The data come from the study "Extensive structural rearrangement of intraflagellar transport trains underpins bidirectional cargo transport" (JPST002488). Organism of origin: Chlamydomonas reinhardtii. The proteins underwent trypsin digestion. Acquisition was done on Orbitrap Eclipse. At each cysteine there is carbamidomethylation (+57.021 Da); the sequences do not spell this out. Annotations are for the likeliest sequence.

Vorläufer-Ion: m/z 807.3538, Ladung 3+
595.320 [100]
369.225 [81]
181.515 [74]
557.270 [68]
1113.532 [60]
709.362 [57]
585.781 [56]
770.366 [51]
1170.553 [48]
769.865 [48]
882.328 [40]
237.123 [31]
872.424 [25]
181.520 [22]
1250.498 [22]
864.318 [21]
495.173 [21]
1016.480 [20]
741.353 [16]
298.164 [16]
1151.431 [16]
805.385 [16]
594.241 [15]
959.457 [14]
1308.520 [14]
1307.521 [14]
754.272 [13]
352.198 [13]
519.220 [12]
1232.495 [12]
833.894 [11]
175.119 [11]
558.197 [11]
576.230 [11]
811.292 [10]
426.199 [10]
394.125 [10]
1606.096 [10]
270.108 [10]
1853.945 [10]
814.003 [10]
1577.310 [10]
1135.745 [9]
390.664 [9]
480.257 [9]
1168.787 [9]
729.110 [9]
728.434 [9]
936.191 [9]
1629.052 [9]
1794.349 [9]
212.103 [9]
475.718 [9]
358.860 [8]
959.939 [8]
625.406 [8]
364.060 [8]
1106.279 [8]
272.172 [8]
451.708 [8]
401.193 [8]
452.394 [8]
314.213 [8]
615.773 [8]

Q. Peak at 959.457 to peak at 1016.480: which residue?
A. That is a gap of 57.023, so it matches glycine (G) (residue mass 57.021).

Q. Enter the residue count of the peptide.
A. Its length is 23 residues.

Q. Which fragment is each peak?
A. 175.119 (y1), 212.103 (NP internal), 237.123 (a2), 270.108 (GPD internal), 272.172 (y2), 298.164 (y5++), 352.198 (y3-NH3), 369.225 (y3), 394.125 (YDD internal), 480.257 (y4-H2O), 495.173 (b4), 519.220 (PGSYN internal), 557.270 (y10++), 576.230 (b5-H2O), 585.781 (y11++), 594.241 (b5), 595.320 (y5), 709.362 (y6), 741.353 (y14++), 754.272 (b6), 769.865 (y15++), 770.366 (y15++ 13C), 805.385 (y16++), 811.292 (b7), 833.894 (y17++), 864.318 (b8-H2O), 872.424 (y7), 882.328 (b8), 959.457 (y8), 1016.480 (y9), 1113.532 (y10), 1151.431 (b11), 1170.553 (y11), 1232.495 (b12-H2O), 1250.498 (b12), 1307.521 (b13), 1308.520 (b13 13C)

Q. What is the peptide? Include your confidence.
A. TYDDVCGAGPDVGPGSYNPEPPR (0.99)

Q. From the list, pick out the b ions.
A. b4, b5, b6, b7, b8, b11, b12 and b13.

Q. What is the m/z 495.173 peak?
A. For m/z 495.173, the assignment is b4: the first 4 residues (TYDD), charge 1+.